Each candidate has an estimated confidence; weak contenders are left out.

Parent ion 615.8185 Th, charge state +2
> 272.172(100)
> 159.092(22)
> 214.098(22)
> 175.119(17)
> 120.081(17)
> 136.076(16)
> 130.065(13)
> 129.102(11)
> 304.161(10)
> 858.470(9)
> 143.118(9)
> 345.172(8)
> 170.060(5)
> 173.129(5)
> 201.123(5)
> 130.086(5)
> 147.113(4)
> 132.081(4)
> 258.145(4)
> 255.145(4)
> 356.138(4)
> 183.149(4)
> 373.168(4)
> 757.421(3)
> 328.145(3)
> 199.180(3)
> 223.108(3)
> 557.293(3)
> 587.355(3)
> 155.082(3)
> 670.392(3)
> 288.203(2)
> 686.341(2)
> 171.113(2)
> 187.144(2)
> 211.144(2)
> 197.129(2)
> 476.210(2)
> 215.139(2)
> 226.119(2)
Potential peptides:
1) WWTSGILDPR 99%
Modifications: none
Formula: C58H83N15O15
Calculated mass: 1229.6193 Da
Intensity explained: 53%
Backbone bonds with an ion: 5 of 9
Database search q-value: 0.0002
Source protein: Acyl-CoA dehydrogenase family member 10 (Acad10, Q8K370)
Species: Mus musculus
Stretches of unproven order: G5-D8
Assignments: int GI-28 143.12, Imm-W 159.09, int GI 171.11, y1 175.12, y2-17 255.15, int SGI 258.15, y2 272.17, a2 345.17, b2 373.17, y6 670.39, y7 757.42, y8 858.47

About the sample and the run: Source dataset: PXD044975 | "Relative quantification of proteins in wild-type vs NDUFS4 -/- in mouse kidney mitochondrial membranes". The origin of the sample is Mus musculus. The proteins had been digested by trypsin. Mass spectrometer: Q Exactive HF. Fragmentation method: HCD.